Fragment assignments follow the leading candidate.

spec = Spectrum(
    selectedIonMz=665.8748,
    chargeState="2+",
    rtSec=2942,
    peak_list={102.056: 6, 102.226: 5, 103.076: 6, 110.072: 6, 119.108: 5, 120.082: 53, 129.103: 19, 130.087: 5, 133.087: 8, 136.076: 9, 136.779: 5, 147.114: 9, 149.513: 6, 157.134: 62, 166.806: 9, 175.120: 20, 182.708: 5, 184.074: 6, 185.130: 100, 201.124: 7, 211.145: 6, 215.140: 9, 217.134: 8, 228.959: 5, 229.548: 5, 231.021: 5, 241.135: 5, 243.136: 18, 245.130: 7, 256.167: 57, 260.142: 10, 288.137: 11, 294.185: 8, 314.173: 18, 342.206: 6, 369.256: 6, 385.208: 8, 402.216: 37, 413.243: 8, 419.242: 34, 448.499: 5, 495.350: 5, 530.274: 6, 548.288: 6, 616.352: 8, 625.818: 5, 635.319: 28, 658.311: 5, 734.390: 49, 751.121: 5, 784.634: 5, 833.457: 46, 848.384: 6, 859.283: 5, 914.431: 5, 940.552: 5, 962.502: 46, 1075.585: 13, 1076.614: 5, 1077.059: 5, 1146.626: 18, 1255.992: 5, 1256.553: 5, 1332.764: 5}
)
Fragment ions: 175.120 is y(1) +R, 419.242 is y(3) +PF, 548.288 is y(4) +E, 635.319 is y(5) +S, 734.390 is y(6) +V, 833.457 is y(7) +V, 962.502 is y(8) +E, 1075.585 is y(9) +L, 1146.626 is y(10) +A, 185.130 is b(2) +LA, 256.167 is b(3) +A, 369.256 is b(4) +L, 402.216 is y(3)-NH3, 530.274 is y(4)-H2O, 157.134 is a(2), 215.140 is internal LE-CO, 217.134 is internal PF-CO, 243.136 is internal LE, 245.130 is internal PF, 314.173 is internal ALE, 342.206 is internal LEV, 385.208 is internal AALE, 413.243 is internal ALEV, 102.056 is immonium E, 120.082 is immonium F
Candidate peptides:
  LAALEVVSEPFR | very high
Modified residues: none
Molecular formula: C61H99N15O18
Error: +4.4 ppm
Intensity explained: 73%
Backbone bonds with an ion: 9 of 11
Measured neutral mass: 1329.735 Da
Order not fixed by the main ion series: L1-A2, P10-F11

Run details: Source organism: Homo sapiens. Method used for fragmentation: HCD.